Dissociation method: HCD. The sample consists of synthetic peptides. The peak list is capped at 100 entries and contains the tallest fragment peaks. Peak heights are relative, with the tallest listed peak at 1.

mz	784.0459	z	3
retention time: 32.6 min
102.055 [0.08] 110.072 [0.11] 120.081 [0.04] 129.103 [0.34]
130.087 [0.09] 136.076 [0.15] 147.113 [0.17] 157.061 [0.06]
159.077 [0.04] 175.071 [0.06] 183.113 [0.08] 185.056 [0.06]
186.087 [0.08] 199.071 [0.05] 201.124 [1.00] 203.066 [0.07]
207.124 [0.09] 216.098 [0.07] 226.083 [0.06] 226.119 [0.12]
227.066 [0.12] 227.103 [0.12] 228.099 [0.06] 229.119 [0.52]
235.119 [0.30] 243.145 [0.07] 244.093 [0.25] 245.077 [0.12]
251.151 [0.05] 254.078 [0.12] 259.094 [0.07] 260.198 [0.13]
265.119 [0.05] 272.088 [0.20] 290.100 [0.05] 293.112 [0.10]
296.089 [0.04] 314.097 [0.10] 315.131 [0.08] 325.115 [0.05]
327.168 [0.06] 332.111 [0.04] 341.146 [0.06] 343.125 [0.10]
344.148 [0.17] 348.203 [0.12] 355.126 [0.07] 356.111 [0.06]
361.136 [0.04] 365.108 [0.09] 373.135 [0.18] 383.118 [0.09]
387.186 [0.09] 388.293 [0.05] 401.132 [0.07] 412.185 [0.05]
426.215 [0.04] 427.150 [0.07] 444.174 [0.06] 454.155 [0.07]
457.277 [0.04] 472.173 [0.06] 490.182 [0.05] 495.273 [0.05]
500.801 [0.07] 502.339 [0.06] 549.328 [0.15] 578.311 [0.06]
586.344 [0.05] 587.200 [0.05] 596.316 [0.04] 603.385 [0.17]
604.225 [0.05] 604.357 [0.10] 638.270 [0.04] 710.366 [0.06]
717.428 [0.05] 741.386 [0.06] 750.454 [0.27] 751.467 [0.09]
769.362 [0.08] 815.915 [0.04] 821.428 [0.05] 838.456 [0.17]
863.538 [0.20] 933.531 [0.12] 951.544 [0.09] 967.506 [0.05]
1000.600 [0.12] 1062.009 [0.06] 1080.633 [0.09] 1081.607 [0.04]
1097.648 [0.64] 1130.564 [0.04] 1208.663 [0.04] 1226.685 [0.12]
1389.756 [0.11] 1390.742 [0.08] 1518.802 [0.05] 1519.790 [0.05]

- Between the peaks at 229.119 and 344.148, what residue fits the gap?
  Observed 115.029, residue mass 115.027, matched to aspartate (D).

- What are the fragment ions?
  imm. E at 102.055, imm. H at 110.072, imm. F at 120.081, y1-H2O+ at 129.103, y1-NH3+ at 130.087, imm. Y at 136.076, y1+ at 147.113, int(SS-H2O) at 157.061, int(SA) at 159.077, int(SS) at 175.071, int(DS-H2O) at 185.056, int(AN) at 186.087, a2+ at 201.124, int(DS) at 203.066, int(PH-CO) at 207.124, int(TN) at 216.098, int(NE-H2O) at 226.083, int(ED-H2O) at 227.066, int(EP) at 227.103, b2+ at 229.119, int(PH) at 235.119, int(NK) at 243.145, int(NE) at 244.093, int(ED) at 245.077, int(HL) at 251.151, int(EE) at 259.094, y2+ at 260.198, int(EY-CO) at 265.119, int(DSS-H2O) at 272.088, int(DSS) at 290.100, int(EY) at 293.112, int(EDS-H2O) at 314.097, int(ANE) at 315.131, int(EDS) at 332.111, b3+ at 344.148, int(PHL) at 348.203, int(NEE-H2O) at 355.126, int(DSSA) at 361.136, int(NEE) at 373.135, y3+ at 388.293, int(ANEE) at 444.174, int(TNKL) at 457.277, int(PHLF) at 495.273, y8++ at 500.801, y4+ at 502.339, y9++ at 549.328, y5+ at 603.385, int(PHLFTN) at 710.366, y6+ at 750.454, y13-NH3++ at 815.915, y7+ at 863.538, y8+ at 1000.600, y9-NH3+ at 1080.633, y9+ at 1097.648, y10+ at 1226.685, y11+ at 1389.756, y12+ at 1518.802

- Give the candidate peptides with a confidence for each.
  VEDSSANEEYEPHLFTNKLK, probability 99%